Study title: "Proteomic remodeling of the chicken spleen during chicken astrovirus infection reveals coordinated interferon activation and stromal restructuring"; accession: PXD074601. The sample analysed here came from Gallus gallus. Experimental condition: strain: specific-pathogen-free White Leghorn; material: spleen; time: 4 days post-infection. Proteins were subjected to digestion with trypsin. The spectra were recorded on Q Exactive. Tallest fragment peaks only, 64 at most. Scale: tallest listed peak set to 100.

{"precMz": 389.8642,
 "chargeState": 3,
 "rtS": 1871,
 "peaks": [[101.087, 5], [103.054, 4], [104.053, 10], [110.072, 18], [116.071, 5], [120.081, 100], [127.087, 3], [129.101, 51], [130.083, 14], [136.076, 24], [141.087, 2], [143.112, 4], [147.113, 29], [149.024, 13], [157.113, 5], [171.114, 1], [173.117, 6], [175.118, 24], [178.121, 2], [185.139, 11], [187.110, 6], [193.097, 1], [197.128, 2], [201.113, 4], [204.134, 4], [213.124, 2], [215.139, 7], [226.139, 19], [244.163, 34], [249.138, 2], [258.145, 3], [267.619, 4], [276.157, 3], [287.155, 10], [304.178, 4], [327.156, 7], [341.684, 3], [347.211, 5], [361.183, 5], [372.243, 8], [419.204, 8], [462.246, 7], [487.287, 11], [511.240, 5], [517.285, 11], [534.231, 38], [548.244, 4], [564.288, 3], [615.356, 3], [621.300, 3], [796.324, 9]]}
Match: FRDDFDKPK - very high, 99%
Modifications: none
Formula: C53H78N14O16
Monoisotopic mass: 1166.5720 Da
Mass error: -1.1 ppm
Backbone bonds with an ion: 7 of 8
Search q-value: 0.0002
Identified fragments: 120.081 -> imm F; 129.101 -> y1-H2O; 534.231 -> b4; 244.163 -> y2; 147.113 -> y1; 487.287 -> y4; 796.324 -> b6; 419.204 -> b3; 511.240 -> b8++; 267.619 -> b4++; 304.178 -> b2; 178.121 -> y3-NH3++